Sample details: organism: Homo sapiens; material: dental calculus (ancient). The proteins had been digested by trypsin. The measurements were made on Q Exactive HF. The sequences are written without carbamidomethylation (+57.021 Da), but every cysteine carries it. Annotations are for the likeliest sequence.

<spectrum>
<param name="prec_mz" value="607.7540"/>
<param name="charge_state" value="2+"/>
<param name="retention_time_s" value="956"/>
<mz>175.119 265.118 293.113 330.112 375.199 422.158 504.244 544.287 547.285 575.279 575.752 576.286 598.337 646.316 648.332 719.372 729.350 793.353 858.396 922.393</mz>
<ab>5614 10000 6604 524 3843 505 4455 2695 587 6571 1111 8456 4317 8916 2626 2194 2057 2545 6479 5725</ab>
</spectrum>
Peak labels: y1 +R = 175.119; y3 +AE = 375.199; y4 +E = 504.244; y5 +A = 575.279; y6 +A = 646.316; y7 +M(ox) = 793.353; y8 +E = 922.393; b2 +YE = 293.113; b3 +E = 422.158; y7-CH4SO = 729.350; y8-CH4SO = 858.396; a2 = 265.118; precursor-CH4SO++ = 575.752
Top candidate: YEEM(ox)AAEAER (confidence 99%)
Modifications: oxidation on M4; Molecular formula: C49H75N13O21S; Calculated mass: 1213.4921 Da; Precursor mass error: +1.1 ppm; Matched intensity: 75%; Backbone bonds with an ion: 7 of 9; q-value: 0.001; Residues whose order the peaks leave open: Y1-E2, A8-E9